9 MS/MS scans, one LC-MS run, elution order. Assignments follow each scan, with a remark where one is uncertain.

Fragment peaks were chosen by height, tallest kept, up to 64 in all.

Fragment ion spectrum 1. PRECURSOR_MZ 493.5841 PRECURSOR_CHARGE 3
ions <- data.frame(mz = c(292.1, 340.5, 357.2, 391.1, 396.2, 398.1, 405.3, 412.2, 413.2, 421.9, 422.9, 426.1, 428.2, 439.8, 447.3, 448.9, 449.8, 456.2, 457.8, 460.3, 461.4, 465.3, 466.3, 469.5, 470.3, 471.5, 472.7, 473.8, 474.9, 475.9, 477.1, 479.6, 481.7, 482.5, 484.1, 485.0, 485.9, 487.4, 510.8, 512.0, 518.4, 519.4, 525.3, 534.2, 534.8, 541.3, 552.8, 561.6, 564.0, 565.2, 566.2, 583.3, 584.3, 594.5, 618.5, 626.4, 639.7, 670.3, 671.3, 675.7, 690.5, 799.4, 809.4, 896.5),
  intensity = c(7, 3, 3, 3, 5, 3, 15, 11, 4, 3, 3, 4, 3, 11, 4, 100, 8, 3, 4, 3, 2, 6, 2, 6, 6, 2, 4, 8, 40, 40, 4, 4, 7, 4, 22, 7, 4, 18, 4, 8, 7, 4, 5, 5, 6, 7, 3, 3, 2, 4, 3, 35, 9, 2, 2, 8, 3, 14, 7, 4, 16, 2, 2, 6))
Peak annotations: 448.9 is y8^2, 583.3 is b5, 690.5 is y12^2, 405.3 is b7^2, 670.3 is y6, 439.8 is y8-H2O^2, 412.2 is y4, 584.3 is b5 13C, 671.3 is y6 13C, 541.3 is y5, 896.5 is y8, 413.2 is y4 13C, 357.2 is b3, 799.4 is y7, 809.4 is b7
Call: VKEPEPEEEPAPK
Confidence: 99%
Close rivals: none in contention
PTMs: none | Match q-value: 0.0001 | Source protein: Uncharacterized protein (CHLRE_02g081250v5, A0A2K3E0L8) | Residues: 611-623 | Precursor neutral mass: 1477.730 Da

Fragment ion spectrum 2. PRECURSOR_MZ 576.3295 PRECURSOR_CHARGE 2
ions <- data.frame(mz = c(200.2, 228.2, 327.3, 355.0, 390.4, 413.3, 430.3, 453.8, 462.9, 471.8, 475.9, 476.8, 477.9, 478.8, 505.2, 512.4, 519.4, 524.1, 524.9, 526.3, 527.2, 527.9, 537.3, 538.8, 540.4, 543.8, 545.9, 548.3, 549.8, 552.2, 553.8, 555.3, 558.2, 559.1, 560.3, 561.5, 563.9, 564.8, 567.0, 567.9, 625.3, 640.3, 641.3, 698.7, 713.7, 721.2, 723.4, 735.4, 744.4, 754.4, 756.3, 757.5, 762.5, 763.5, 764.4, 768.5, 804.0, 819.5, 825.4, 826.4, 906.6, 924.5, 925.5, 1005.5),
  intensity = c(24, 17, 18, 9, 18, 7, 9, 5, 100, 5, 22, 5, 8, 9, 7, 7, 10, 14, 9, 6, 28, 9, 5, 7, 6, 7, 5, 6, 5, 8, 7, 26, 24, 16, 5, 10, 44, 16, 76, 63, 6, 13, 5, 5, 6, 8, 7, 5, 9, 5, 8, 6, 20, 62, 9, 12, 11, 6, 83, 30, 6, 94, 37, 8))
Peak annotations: 462.9 is y9^2, 924.5 is y9, 825.4 is y8, 567.0 is parent-H2O^2, 925.5 is y9 13C, 826.4 is y8 13C, 527.2 is y5, 200.2 is a2, 762.5 is b7, 327.3 is b3, 390.4 is y4, 228.2 is b2, 640.3 is y6, 768.5 is y7, 519.4 is y10^2, 744.4 is b7-H2O, 1005.5 is b10, 413.3 is y8^2, 512.4 is b5, 819.5 is b8, 625.3 is b6, 641.3 is y6 13C
Call: NIVGQLHGSVK
Confidence: 99%
Close rivals: none in contention
PTMs: none | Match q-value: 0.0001 | Source protein: RING-type E3 ubiquitin transferase (CHLRE_09g398350v5, A0A2K3DD15) | Residues: 320-330 | Precursor neutral mass: 1150.644 Da

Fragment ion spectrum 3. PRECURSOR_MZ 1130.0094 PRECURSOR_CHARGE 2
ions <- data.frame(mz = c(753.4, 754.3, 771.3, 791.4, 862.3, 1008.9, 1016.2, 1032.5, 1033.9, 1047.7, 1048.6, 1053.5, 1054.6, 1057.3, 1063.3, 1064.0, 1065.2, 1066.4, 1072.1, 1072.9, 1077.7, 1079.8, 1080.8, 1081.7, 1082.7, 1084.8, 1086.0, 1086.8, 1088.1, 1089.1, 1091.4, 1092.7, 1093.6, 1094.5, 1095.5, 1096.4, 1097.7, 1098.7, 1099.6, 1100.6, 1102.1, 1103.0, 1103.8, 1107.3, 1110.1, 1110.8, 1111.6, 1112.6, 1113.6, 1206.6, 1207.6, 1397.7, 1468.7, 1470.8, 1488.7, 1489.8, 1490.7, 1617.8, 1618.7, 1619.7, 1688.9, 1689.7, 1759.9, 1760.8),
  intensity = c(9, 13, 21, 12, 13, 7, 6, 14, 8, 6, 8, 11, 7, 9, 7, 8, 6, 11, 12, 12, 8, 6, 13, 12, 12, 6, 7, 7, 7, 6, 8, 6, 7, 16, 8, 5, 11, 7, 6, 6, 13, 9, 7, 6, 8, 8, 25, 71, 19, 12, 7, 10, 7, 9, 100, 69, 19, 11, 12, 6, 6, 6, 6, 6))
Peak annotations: 1488.7 is y17, 1489.8 is y17 13C, 771.3 is b7, 862.3 is y10, 754.3 is b7-NH3, 791.4 is y9, 1206.6 is y14, 1618.7 is y18 13C, 1617.8 is y18, 1053.5 is b10, 1397.7 is b14, 753.4 is b7-H2O, 1048.6 is y12, 1207.6 is y14 13C, 1054.6 is b10 13C, 1093.6 is b11-NH3, 1468.7 is b15, 1759.9 is y20, 1760.8 is y20 13C, 1688.9 is y19
Call: DQQQAAEPGQGTSVAGTGEDAGGK
Confidence: 90%
Close rivals: none in contention
PTMs: none | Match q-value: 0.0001 | Source protein: Uncharacterized protein (CHLRE_06g268450v5, A0A2K3DN52) | Residues: 505-528 | Precursor neutral mass: 2258.004 Da

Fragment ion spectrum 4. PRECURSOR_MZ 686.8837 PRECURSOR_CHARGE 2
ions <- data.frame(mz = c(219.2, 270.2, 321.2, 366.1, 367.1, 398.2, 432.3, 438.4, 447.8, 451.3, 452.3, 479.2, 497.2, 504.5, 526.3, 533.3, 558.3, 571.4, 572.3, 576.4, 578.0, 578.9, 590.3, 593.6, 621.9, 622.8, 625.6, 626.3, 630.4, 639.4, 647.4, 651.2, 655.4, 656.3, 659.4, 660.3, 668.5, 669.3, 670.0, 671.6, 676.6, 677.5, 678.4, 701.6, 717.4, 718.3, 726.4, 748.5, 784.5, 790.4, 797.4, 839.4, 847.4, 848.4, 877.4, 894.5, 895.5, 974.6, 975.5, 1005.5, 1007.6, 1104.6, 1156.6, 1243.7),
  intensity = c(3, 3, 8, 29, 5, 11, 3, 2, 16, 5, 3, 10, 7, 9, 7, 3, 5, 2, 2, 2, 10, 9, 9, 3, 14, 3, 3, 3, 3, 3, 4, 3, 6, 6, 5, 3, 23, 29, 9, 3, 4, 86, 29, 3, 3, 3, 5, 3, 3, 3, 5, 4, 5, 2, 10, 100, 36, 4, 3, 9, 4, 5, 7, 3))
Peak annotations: 894.5 is y9, 677.5 is parent-H2O^2, 895.5 is y9 13C, 366.1 is b3, 447.8 is y9^2, 398.2 is y4, 578.0 is y11^2, 479.2 is b4, 877.4 is y9-NH3, 504.5 is y10^2, 526.3 is y5, 655.4 is y6, 847.4 is b8, 451.3 is a4, 726.4 is y7, 797.4 is y8, 558.3 is b5-H2O, 367.1 is b3 13C, 1007.6 is y10, 647.4 is b6, 219.2 is b2, 975.5 is b9, 718.3 is b7, 848.4 is b8 13C, 576.4 is b5
Call: AFFLPAAEKPPGK
Confidence: 99%
Close rivals: none in contention
PTMs: none | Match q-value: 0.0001 | Source protein: non-specific serine/threonine protein kinase (CHLRE_11g467568v5, A0A2K3D7A2) | Residues: 175-187 | Precursor neutral mass: 1371.753 Da

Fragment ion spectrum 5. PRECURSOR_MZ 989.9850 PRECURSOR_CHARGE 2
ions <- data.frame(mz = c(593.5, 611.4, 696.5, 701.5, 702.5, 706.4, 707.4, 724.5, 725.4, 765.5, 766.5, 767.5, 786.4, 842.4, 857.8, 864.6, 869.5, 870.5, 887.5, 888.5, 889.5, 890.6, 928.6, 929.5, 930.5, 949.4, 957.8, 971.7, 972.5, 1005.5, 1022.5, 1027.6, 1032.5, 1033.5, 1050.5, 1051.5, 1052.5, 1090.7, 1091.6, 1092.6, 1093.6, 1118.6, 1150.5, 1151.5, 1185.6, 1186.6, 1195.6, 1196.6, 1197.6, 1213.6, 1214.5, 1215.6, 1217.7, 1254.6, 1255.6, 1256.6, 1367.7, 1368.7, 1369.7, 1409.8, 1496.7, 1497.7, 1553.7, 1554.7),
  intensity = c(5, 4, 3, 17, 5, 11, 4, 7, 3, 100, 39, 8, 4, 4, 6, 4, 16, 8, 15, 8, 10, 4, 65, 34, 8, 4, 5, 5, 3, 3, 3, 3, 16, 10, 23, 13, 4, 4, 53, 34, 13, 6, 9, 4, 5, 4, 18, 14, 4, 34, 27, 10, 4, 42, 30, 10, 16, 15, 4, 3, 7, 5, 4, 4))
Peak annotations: 889.5 is y8, 1150.5 is y11, 1496.7 is y14, 1497.7 is y14 13C, 1151.5 is y11 13C, 1090.7 is b12, 1409.8 is y13
Call: GAAAVISC(cam)VGGFGSAEEQLR
Confidence: 90%
Close rivals: none in contention
PTMs: carbamidomethylation on C8 | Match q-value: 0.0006 | Source protein: NAD-dependent epimerase/dehydratase domain-containing protein (CHLRE_03g199150v5, A0A2K3DZJ9) | Residues: 118-137 | Precursor neutral mass: 1977.955 Da

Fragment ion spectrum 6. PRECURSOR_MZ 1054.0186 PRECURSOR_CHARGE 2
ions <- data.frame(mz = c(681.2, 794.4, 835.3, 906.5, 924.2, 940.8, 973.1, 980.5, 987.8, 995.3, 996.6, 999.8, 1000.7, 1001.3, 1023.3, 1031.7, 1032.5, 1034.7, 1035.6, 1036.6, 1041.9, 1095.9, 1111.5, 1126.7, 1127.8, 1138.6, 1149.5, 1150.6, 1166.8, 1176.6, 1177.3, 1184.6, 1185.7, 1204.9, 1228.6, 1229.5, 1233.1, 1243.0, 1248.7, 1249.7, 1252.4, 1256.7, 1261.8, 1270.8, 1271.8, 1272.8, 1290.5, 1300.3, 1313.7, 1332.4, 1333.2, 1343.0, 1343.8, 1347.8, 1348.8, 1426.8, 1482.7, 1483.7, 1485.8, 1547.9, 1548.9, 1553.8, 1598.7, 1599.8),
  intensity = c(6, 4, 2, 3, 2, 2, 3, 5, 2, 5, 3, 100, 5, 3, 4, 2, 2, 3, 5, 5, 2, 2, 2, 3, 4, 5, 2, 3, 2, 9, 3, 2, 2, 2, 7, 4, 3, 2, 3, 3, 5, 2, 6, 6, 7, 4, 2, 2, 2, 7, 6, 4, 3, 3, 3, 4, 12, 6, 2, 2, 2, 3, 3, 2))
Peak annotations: 1482.7 is y12, 1483.7 is y12 13C, 681.2 is y6, 980.5 is y8, 794.4 is y7, 1426.8 is b12, 1553.8 is y13, 996.6 is b9-H2O, 1313.7 is b11, 1256.7 is y10
Call: LIAQQAPEYLWIGC(cam)SDSR
Confidence: 90%
Close rivals: none in contention
PTMs: carbamidomethylation on C14 | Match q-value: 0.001 | Precursor neutral mass: 2106.023 Da

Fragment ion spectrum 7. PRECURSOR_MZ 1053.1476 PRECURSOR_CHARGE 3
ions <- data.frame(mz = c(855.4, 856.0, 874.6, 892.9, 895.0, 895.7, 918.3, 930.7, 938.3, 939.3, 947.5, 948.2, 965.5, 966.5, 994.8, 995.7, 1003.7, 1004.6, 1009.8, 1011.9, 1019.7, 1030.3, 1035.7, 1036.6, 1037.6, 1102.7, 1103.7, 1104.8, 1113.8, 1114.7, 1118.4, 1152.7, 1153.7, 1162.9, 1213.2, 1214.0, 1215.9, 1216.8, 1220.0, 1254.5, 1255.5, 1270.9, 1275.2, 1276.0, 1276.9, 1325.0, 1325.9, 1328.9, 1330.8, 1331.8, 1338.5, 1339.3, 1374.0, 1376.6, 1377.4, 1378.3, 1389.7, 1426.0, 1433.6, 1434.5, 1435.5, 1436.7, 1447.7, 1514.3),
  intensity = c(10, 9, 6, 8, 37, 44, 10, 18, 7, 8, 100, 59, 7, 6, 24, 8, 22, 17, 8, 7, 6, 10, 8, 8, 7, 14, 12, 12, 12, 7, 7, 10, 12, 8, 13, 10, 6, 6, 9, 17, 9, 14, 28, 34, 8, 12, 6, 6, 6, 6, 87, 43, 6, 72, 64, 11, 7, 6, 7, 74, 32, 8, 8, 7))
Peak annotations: 1376.6 is y24^2, 1003.7 is y9, 1004.6 is y9 13C, 1102.7 is y10, 1104.8 is y19^2, 1220.0 is y21^2, 1118.4 is b10-H2O, 1011.9 is y17^2, 874.6 is y8, 1330.8 is y12, 1215.9 is y11, 1331.8 is y12 13C
Call: MC(cam)DPDTDDGEWITKYDIVEEDSALVLK
Confidence: 90%
Close rivals: none in contention
PTMs: carbamidomethylation on C2 | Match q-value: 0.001 | Source protein: Saposin B-type domain-containing protein (CHLRE_03g151700v5, A8J2L8) | Residues: 83-109 | Precursor neutral mass: 3156.421 Da

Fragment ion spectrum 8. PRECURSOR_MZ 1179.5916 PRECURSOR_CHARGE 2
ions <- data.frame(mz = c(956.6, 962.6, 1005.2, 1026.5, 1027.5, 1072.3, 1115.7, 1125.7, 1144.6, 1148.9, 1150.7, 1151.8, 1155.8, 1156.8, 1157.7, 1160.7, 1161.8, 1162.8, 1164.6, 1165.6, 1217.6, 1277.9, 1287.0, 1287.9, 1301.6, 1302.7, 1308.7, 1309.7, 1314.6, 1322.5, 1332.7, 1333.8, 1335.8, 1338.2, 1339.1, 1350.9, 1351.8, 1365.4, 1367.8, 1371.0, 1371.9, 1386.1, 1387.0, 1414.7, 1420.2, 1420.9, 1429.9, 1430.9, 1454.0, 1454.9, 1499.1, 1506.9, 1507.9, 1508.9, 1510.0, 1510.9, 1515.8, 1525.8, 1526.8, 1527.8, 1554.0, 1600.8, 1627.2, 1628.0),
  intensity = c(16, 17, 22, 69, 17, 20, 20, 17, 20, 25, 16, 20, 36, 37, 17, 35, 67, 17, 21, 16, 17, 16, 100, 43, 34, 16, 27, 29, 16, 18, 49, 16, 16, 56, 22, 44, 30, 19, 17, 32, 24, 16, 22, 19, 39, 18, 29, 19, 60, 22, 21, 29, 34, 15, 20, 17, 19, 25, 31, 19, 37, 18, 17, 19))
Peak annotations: 1026.5 is y9, 1332.7 is b12, 1301.6 is y11, 1429.9 is b13, 1430.9 is b13 13C, 1515.8 is y13, 1414.7 is y12, 1027.5 is y9 13C, 1333.8 is b12 13C, 1314.6 is b12-H2O, 1302.7 is y11 13C, 956.6 is y17^2
Call: FLADPVAETLQFPAAFSSYQR
Confidence: 70%
Close rivals: none in contention
Precursor neutral mass: 2357.169 Da

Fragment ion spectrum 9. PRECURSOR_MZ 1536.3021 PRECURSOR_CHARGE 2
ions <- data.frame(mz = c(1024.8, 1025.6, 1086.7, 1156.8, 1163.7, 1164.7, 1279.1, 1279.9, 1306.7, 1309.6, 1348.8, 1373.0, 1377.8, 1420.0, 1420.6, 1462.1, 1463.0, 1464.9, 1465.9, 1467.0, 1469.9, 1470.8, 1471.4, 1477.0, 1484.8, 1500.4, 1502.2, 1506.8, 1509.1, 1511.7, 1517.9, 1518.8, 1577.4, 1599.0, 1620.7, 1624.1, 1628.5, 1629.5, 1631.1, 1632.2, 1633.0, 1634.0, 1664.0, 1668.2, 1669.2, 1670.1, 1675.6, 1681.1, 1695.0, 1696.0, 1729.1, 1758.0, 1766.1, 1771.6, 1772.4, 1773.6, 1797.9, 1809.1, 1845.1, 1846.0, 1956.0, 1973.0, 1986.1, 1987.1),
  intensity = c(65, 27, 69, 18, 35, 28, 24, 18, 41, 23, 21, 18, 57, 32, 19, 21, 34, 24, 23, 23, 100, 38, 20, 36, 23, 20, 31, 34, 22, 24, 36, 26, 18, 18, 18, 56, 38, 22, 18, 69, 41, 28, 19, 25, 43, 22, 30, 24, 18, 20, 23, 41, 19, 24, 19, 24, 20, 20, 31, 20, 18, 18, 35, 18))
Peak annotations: 1086.7 is y11, 1377.8 is y14, 1306.7 is y13, 1758.0 is y18, 1477.0 is y15, 1986.1 is b19, 1506.8 is b14-H2O, 1845.1 is y19, 1696.0 is b16 13C, 1846.0 is y19 13C, 1766.1 is b17, 1987.1 is b19 13C, 1956.0 is y20-NH3, 1156.8 is y23^2, 1973.0 is y20, 1695.0 is b16
Call: GLEFVDVPELQSPIAVAGYPVGGDNISVTK
Confidence: 90%
Close rivals: none in contention
PTMs: none | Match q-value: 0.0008 | Source protein: Protease Do-like PDZ domain-containing protein (CHLRE_14g617600v5, A8HNV3) | Residues: 210-239 | Precursor neutral mass: 3070.590 Da

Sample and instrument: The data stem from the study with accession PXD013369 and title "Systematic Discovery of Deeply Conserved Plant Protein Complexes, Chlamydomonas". Derived from Chlamydomonas reinhardtii. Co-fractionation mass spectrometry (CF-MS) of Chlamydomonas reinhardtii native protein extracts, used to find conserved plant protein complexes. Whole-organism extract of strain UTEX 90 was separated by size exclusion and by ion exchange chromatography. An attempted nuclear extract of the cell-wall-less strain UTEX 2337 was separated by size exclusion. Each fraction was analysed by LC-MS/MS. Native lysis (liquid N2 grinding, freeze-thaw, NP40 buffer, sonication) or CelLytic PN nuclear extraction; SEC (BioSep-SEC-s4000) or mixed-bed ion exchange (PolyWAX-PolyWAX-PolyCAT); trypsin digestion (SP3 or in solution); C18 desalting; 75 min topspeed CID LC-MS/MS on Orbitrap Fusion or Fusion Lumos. Experimental condition: run type: fraction series; material: whole cells; fraction: 50. Cleaved with trypsin. The method of fragmentation was CID. Low-resolution MS/MS; allow 0.5 m/z on fragment masses.